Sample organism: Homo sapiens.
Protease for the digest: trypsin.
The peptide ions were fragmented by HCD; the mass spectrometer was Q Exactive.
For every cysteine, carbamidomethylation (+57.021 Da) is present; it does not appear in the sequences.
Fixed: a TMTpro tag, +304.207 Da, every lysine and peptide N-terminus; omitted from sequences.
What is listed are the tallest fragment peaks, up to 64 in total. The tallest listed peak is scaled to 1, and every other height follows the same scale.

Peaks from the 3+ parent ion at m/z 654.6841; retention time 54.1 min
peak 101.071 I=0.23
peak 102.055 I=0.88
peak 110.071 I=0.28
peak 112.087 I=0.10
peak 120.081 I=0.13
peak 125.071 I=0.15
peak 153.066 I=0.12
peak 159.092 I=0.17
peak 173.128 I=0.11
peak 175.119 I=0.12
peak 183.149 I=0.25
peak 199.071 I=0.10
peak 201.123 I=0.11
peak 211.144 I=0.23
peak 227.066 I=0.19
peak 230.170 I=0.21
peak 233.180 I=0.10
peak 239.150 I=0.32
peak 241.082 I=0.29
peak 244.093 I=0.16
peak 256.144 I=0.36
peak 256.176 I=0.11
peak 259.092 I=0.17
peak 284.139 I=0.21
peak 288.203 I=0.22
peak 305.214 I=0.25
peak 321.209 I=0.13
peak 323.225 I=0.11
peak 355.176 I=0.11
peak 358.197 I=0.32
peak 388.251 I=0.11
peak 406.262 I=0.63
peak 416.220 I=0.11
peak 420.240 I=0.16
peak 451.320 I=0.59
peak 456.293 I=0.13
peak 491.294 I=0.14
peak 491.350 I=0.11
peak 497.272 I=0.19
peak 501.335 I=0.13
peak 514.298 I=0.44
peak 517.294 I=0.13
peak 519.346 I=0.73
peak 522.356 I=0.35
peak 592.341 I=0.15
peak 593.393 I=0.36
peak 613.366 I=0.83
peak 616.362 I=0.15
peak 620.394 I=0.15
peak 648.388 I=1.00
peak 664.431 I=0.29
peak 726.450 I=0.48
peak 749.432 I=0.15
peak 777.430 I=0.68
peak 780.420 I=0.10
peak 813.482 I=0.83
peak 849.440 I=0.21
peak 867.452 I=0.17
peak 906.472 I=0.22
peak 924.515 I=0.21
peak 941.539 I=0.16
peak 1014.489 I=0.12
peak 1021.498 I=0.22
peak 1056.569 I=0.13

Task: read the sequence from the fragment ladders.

The neutral mass is 1961.030 Da for the 3+ precursor at m/z 654.6841.

Start at 19.018 (water plus a proton) and follow the y series from the C-terminus:
y? 358.197: +339.179 = a gap (residues unknown)
y? 514.298: +156.101 = R
y? 613.366: +99.068 = V
y? 726.450: +113.084 = L/I
y? 813.482: +87.032 = S
y? 941.539: +128.057 = Q
y? 1056.569: +115.030 = D
Step from the final y ion to the whole peptide (MH+): 905.47 = a gap (residues unknown)

b series, read from the N-terminus, starting from a proton (1.007):
b1 406.262: +405.255 = T with the terminal +304.21
b2 519.346: +113.084 = L/I
b3 648.388: +129.042 = E
b4 777.430: +129.042 = E
b5 906.472: +129.042 = E
b6 1021.498: +115.026 = D

That gives TLEEEDQSLVR(339.179 Da); these steps do not settle the rest. Mass does not tell L from I, so L stands for either.

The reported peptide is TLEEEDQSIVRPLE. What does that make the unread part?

The gap of 339.179 is PLE, calculated 339.179.
The whole peptide comes to 1961.028 Da, against 1961.030 measured.

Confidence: 99%
Fragment ions: 648.388 is b_3 | 102.055 is imm. E | 813.482 is y_7 | 613.366 is y_5 | 519.346 is b_2 | 777.430 is b_4 | 406.262 is b_1 | 726.450 is y_6 | 514.298 is y_4 | 358.197 is y_3 | 241.082 is EE-H2O internal | 183.149 is PL-CO internal | 305.214 is cleaved tag | 101.071 is imm. Q | 211.144 is PL internal | 906.472 is b_5 | 1021.498 is b_6 | 924.515 is y_8-NH3 | 497.272 is y_4-NH3 | 259.092 is EE internal | 941.539 is y_8 | 244.093 is DQ internal | 749.432 is a_4 | 620.394 is a_3 | 501.335 is b_2-H2O | 1056.569 is y_9 | 456.293 is SIVR internal | 173.128 is SI-CO internal | 201.123 is SI internal | 256.176 is VR internal | 491.350 is a_2 | 112.087 is imm. R-NH3